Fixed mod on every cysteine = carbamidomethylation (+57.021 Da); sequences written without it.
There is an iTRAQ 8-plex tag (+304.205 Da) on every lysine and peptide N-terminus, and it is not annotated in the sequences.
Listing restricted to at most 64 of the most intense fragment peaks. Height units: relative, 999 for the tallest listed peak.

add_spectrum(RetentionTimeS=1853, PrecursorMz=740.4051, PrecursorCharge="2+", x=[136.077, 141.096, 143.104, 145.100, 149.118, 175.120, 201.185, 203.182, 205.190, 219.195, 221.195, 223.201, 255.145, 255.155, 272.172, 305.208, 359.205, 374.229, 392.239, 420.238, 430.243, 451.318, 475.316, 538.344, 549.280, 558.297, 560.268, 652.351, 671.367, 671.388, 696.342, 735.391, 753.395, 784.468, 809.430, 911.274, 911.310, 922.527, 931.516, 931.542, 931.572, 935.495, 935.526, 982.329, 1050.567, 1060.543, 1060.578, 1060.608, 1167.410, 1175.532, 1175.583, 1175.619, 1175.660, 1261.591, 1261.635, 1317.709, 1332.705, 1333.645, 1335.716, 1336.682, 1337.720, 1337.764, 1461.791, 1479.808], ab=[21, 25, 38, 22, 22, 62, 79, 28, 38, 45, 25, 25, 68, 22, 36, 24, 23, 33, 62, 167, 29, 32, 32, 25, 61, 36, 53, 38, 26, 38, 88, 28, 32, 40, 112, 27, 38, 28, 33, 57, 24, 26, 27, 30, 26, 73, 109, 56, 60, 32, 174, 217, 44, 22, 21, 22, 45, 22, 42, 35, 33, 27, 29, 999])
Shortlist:
#1 DEFLIQASPR (confidence 99%)
Mods: only the fixed ones; Molecular formula: C59[13C]7H106N17[15N]O20; Monoisotopic mass: 1478.8036 Da; Error: -5.4 ppm; Matched intensity: 52%; Source protein: Ras-related protein Rab-7a (RAB7A, A0ABI7WWQ7); Location: 104-113; Precursor neutral mass: 1478.796 Da
Annotated peaks: y1 = 175.120, y2 = 272.172, y3 = 359.205, y4 = 430.243, y5 = 558.297, y6 = 671.388, y7 = 784.468, y8 = 931.542, y9 = 1060.578, b1 = 420.238, b2 = 549.280, b3 = 696.342, b4 = 809.430, b5 = 922.527, b6 = 1050.567, y2-NH3 = 255.145, a1 = 392.239, prec = 1479.808

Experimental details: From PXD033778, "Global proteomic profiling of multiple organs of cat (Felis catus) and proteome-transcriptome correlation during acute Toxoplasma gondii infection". The sample was taken from Felis catus. Sample details: time: 7 days post-infection. Enzyme used for proteolysis: trypsin. For these measurements the instrument was TripleTOF 5600.